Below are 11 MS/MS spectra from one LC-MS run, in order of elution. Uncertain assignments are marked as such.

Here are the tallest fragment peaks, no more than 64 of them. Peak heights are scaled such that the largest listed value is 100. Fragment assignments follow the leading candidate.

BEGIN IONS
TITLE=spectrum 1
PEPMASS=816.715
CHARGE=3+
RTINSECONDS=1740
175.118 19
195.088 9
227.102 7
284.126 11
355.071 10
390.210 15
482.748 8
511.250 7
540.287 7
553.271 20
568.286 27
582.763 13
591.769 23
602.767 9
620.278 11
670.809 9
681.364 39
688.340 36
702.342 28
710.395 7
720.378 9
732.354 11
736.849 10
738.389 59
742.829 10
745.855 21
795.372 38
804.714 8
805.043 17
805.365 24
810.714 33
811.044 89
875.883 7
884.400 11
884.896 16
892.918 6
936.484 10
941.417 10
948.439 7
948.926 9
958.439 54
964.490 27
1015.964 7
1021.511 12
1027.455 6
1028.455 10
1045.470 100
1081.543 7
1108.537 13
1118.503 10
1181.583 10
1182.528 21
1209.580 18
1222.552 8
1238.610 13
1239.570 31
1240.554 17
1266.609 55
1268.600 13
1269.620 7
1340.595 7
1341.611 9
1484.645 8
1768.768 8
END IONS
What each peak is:
175.118  y1
195.088  internal GH
227.102  internal PE
284.126  internal GPE
390.210  y3
482.748  b9^2
511.250  b10^2
540.287  a5
553.271  y4
568.286  b5
582.763  y9-H2O^2
591.769  y9^2
620.278  y10^2
670.809  y11^2
681.364  b6
702.342  b14^2
710.395  a7
720.378  b7-H2O
736.849  b15-H2O^2
738.389  b7
742.829  y13^2
745.855  b15^2
795.372  y6
810.714  precursor-H2O^3
811.044  precursor-NH3^3
875.883  b17-NH3^2
884.400  b17^2
884.896  b17^2+i
936.484  a9
941.417  y7-NH3
948.439  b18^2
958.439  y7
964.490  b9
1021.511  b10
1027.455  y8-H2O
1028.455  y8-NH3
1045.470  y8
1108.537  b11
1181.583  a12
1182.528  y9
1209.580  b12
1238.610  a13
1239.570  y10
1266.609  b13
1340.595  y11
1484.645  y13
Candidate: (+57.02)-RPGAELGPEGSTGHSYNQYSQR
Probability: 50%
Other contenders: RPGAE(+57.02)LGPEGSTGHSYNQYSQR 5%; something unlisted 45%

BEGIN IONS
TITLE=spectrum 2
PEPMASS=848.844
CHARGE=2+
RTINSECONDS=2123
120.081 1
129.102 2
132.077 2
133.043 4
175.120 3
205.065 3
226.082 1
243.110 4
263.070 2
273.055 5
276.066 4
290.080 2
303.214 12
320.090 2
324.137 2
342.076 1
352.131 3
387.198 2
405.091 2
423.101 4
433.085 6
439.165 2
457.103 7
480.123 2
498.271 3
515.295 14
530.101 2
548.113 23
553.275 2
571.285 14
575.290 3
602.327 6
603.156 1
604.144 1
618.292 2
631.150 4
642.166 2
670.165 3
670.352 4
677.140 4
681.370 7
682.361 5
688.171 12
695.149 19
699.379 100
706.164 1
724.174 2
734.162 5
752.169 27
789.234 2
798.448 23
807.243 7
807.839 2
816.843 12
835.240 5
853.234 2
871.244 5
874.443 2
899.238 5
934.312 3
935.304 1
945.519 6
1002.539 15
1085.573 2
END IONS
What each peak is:
120.081  immonium F
129.102  y1-H2O
133.043  immonium C(cam)
205.065  internal M(+15.99)G
263.070  internal DM(+15.99)
273.055  b2
276.066  internal C(+57.02)D
290.080  internal EC(+57.02)
303.214  y2
320.090  internal DM(+15.99)G
352.131  internal M(+15.99)GF
405.091  a3
423.101  internal C(+57.02)DM(+15.99)
433.085  b3
480.123  internal C(+57.02)DM(+15.99)G
498.271  y4-NH3
515.295  y4
530.101  b4-H2O
548.113  b4
553.275  internal PSPDR
575.290  y10^2
602.327  y5
631.150  b5-CH4SO
677.140  b5-H2O
681.370  y6-H2O
688.171  b6-CH4SO
695.149  b5
699.379  y6
724.174  a6
734.162  b6-H2O
752.169  b6
798.448  y7
816.843  precursor-CH4SO^2
835.240  b7-CH4SO
871.244  a7
899.238  b7
934.312  b8-CH4SO
945.519  y8
1002.539  y9
1085.573  y10-CH4SO
Candidate: C(+39.99)EC(+57.02)DM(+15.99)GFVPSPDRK
Probability: 75%
Other contenders: something unlisted 25%

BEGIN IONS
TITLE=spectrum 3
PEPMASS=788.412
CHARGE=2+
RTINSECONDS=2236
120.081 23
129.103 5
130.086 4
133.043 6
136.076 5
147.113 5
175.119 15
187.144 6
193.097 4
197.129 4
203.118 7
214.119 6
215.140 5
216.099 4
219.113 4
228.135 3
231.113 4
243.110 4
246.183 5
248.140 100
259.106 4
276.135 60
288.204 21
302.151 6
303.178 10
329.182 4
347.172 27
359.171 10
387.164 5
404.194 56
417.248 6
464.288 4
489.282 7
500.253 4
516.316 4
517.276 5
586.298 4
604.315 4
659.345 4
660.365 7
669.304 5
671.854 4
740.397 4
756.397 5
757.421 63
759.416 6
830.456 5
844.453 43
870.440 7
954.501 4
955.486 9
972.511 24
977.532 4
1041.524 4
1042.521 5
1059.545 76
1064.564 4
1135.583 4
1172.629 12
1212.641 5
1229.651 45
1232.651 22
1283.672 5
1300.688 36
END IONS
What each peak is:
120.081  immonium F
175.119  y1
216.099  internal SQ
219.113  internal FA
248.140  a2
276.135  b2
288.204  y2
329.182  internal LSQ
347.172  b3
404.194  b4
417.248  y3
489.282  a5
516.316  y4
517.276  b5
586.298  b6-H2O
604.315  b6
660.365  y6
740.397  y7-NH3
757.421  y7
844.453  y8
954.501  y9-H2O
955.486  y9-NH3
972.511  y9
1042.521  y10-NH3
1059.545  y10
1172.629  y11
1229.651  y12
1283.672  y13-NH3
1300.688  y13
Candidate: (+57.02)-AFAGLSQSPGSVELR
Probability: 60%
Other contenders: something unlisted 40%

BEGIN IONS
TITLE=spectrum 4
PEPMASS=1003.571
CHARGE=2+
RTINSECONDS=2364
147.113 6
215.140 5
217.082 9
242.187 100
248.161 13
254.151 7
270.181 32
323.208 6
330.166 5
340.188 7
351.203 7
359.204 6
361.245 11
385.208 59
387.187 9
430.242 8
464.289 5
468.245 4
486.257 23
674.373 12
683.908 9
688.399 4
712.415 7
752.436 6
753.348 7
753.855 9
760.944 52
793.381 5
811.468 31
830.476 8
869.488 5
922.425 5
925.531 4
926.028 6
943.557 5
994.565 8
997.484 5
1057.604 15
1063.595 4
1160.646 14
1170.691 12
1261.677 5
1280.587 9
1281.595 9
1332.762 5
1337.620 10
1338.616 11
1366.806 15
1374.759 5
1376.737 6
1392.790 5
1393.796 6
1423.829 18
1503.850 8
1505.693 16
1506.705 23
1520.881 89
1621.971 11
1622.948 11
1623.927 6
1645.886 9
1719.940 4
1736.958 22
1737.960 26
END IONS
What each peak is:
147.113  y1
215.140  internal IT
217.082  internal DT
242.187  a2
248.161  y2
254.151  internal GPV
270.181  b2
330.166  internal LDT
351.203  internal PGPV
361.245  y3
385.208  b3
464.289  internal PGPVL
468.245  b4-H2O
486.257  b4
674.373  y6
683.908  y12^2
712.415  y13^2
752.436  y14-NH3^2
760.944  y14^2
811.468  y15^2
830.476  y7
925.531  y17^2
926.028  y17^2+i
943.557  y8
994.565  precursor-H2O^2
1057.604  y9
1170.691  y10
1332.762  b12
1366.806  y12
1423.829  y13
1503.850  y14-NH3
1520.881  y14
1645.886  b15
1719.940  y16-NH3
1736.958  y16
1737.960  y16+i
Candidate: (+57.02)-VLDTPGPVLNLRPTDITK
Probability: 70%
Other contenders: something unlisted 30%

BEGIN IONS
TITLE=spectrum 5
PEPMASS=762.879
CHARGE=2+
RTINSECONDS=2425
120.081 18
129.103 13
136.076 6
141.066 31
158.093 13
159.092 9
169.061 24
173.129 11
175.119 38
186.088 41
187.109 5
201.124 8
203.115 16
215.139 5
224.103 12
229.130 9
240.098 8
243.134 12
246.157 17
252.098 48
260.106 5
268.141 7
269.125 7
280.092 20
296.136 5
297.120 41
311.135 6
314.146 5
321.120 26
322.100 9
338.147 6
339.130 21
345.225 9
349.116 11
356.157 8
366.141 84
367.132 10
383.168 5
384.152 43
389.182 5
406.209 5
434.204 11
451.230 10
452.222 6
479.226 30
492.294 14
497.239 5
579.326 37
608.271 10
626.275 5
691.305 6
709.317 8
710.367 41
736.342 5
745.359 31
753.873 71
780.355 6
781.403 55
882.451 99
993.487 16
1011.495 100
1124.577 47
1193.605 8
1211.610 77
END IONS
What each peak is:
120.081  immonium F
158.093  a1
173.129  internal SL-CO
175.119  y1
186.088  b1
201.124  internal SL
215.139  internal LE-CO
229.130  y2-NH3
243.134  internal LE
246.157  y2
296.136  b2-H2O
297.120  b2-NH3
314.146  b2
345.225  y3
383.168  b3-H2O
384.152  b3-NH3
492.294  y4
497.239  b4-NH3
579.326  y5
626.275  b5-NH3
710.367  y6
753.873  precursor-H2O^2
781.403  y7
882.451  y8
993.487  y9-H2O
1011.495  y9
1124.577  y10
1193.605  y11-H2O
1211.610  y11
Candidate: (+57.02)-QQSLETAMSFVAR
Probability: 40%
Other contenders: something unlisted 60%

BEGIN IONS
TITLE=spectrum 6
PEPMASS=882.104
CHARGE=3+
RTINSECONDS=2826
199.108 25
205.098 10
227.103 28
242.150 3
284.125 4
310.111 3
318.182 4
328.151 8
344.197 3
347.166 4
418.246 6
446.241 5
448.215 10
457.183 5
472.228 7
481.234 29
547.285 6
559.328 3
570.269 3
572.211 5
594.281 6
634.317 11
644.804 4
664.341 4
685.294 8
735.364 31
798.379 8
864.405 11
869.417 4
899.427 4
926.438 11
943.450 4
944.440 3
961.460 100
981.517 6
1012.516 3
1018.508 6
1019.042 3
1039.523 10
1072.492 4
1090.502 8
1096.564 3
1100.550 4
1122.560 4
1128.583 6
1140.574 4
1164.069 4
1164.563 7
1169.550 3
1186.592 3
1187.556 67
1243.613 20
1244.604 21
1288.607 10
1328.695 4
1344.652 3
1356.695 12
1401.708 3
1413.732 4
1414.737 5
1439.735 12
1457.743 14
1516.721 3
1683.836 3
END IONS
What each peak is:
199.108  internal TP
205.098  b2
227.103  internal PE
242.150  internal LGA
318.182  b3
328.151  internal TPE
347.166  y3
418.246  a5
446.241  b5
448.215  y4
457.183  internal DH(+57.02)F
472.228  y9-H2O^2
481.234  y9^2
547.285  y5
559.328  b6
570.269  internal LDH(+57.02)F
572.211  internal DH(+57.02)FD
594.281  y11^2
634.317  y6
644.804  y12^2
735.364  y7
864.405  y8
943.450  y9-H2O
944.440  y9-NH3
961.460  y9
981.517  b9
1072.492  y10-H2O
1090.502  y10
1128.583  b10
1140.574  b21-H2O^2
1164.069  y21^2
1164.563  y21^2+i
1169.550  y11-H2O
1187.556  y11
1243.613  b11
1288.607  y12
1328.695  a12
1356.695  b12
1439.735  b13-H2O
1457.743  b13
1516.721  y14
1683.836  b15
Candidate: GFLGALLDH(+57.02)FDITPEPETSVTGDR
Probability: 70%
Other contenders: something unlisted 30%

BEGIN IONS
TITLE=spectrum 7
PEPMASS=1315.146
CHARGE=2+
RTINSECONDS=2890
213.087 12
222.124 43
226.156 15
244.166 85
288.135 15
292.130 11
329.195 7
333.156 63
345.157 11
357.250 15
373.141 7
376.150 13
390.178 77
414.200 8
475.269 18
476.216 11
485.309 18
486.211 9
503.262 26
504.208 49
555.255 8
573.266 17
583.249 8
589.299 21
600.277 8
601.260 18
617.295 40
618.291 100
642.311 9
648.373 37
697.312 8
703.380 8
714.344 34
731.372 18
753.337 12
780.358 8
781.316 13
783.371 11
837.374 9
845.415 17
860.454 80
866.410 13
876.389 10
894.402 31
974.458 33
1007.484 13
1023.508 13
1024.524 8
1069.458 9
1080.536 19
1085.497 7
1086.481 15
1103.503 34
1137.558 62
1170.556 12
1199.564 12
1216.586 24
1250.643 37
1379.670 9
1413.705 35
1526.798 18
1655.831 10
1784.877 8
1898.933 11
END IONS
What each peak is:
213.087  internal PD
226.156  y2-H2O
244.166  y2
292.130  internal YGA
333.156  b2
357.250  y3
376.150  internal YPD
390.178  b3
414.200  internal QGLD
475.269  a4
485.309  y5
503.262  b4
504.208  internal PDYGA
600.277  b5-H2O
601.260  b5-NH3
617.295  internal PDYGAI
618.291  b5
648.373  y6
703.380  a6
714.344  b6-NH3
731.372  b6
845.415  b7
860.454  y8
974.458  b8
1023.508  y9
1080.536  y10
1085.497  b9-H2O
1086.481  b9-NH3
1103.503  b9
1137.558  y11
1199.564  b10-NH3
1216.586  b10
1250.643  y12
1413.705  y13
1526.798  y14
1655.831  y15
1784.877  y16
1898.933  y17
Candidate: (+57.02)-FQGLDLNEELYLGGYPDYGAIPK
Probability: 60%
Other contenders: something unlisted 40%

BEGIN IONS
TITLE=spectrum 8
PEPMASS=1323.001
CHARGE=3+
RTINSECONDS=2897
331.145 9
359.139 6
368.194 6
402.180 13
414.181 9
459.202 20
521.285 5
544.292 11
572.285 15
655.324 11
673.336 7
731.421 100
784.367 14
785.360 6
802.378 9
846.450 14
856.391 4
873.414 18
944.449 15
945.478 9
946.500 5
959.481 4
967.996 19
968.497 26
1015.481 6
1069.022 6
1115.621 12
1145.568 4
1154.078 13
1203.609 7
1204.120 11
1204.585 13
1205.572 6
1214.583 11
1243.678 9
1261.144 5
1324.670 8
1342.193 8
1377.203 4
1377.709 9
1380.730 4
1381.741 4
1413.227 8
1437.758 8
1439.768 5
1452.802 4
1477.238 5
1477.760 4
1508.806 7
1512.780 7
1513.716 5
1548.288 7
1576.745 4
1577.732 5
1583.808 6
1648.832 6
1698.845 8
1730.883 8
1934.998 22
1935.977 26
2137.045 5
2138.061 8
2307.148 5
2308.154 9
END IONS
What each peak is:
331.145  internal LC(+57.02)G
402.180  b3
459.202  b4
521.285  y4
544.292  a5
572.285  b5
655.324  b6-H2O
673.336  b6
731.421  y6
784.367  b7-H2O
802.378  b7
846.450  y7
873.414  b8
944.449  b9
959.481  y18-NH3^2
967.996  y18^2
968.497  y18^2+i
1015.481  b10
1069.022  y20^2
1115.621  y10
1145.568  y22-NH3^2
1154.078  y22^2
1203.609  y23^2
1204.120  y23^2+i
1214.583  b12
1243.678  y11
1377.203  y26^2
1377.709  y26^2+i
1380.730  y12
1381.741  y12+i
1437.758  y13
1508.806  y14
1934.998  y18
2137.045  y20
2138.061  y20+i
2307.148  y22
2308.154  y22+i
Candidate: (+57.02)-ALC(+57.02)GLTEAAAQAAYLVGISDPNSQAGHQGLVDPIQFAR
Probability: 75%
Other contenders: something unlisted 25%

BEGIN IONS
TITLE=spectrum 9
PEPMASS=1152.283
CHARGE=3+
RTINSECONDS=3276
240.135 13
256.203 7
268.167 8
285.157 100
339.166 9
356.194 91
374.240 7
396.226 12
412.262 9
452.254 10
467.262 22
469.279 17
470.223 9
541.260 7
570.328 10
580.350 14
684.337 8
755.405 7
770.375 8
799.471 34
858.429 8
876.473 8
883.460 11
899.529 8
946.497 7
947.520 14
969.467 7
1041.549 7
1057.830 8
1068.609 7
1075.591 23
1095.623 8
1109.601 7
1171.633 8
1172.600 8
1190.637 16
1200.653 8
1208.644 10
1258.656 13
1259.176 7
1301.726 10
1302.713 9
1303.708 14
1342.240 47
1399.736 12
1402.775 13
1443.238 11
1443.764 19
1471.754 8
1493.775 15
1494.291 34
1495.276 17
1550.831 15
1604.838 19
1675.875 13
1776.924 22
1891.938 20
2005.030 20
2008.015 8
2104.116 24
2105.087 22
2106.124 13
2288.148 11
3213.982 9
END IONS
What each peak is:
268.167  internal PAV
285.157  b3
356.194  b4
396.226  internal PAVQ
467.262  internal PAVQA
469.279  b5
570.328  b6
580.350  internal PAVQAI
876.473  y8
946.497  y18^2
947.520  y9
1075.591  y10
1172.600  y11-H2O
1190.637  y11
1208.644  y23^2
1303.708  y12
1342.240  y26^2
1399.736  y27^2
1402.775  y13
1443.238  y28^2
1493.775  y29^2
1604.838  y15
1675.875  y16
1776.924  y17
1891.938  y18
2005.030  y19
2104.116  y20
Candidate: (+57.02)-GVAALTSDPAVQAIVLDTASDVLDKASSLIEEAK
Probability: 70%
Other contenders: something unlisted 30%

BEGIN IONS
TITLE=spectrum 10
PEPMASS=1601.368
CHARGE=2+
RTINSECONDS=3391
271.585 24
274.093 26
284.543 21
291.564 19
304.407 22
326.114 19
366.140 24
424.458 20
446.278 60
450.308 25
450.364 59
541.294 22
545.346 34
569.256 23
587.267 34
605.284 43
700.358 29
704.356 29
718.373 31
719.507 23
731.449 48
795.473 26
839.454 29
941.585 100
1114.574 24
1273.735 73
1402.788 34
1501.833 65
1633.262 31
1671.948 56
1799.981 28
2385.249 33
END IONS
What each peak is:
446.278  y3
545.346  y4
587.267  b6-H2O
605.284  b6
700.358  b7-H2O
718.373  b7
731.449  y6
941.585  y8
1273.735  y11
1402.788  y12
1501.833  y13
1671.948  y15
1799.981  y16
Candidate: LSDTSTLVGDAVELQAVVEGFQPISVVWLK at M+1
Probability: 90%

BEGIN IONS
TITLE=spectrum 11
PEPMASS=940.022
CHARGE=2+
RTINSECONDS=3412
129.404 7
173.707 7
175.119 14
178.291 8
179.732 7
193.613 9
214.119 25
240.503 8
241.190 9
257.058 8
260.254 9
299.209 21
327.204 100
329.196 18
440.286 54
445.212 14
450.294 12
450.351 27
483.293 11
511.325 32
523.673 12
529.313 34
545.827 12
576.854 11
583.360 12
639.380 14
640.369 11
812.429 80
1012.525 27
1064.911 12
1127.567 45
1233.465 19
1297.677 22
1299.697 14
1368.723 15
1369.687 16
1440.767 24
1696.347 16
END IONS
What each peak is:
175.119  y1
214.119  b2
299.209  a3
327.204  b3
329.196  y3
440.286  b4
511.325  b5
529.313  y5
639.380  b7
812.429  y8
1012.525  y10
1127.567  y11
1297.677  y13
1368.723  y14
Candidate: (+43.01)-LGLLAAGLDSLPADSLGPR
Probability: 90%

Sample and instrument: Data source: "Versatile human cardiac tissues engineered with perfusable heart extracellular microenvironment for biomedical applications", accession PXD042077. Sample species: Sus scrofa domesticus. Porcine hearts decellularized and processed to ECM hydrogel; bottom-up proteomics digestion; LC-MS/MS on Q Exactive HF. The protease here was trypsin. These are HCD spectra acquired on Q Exactive HF.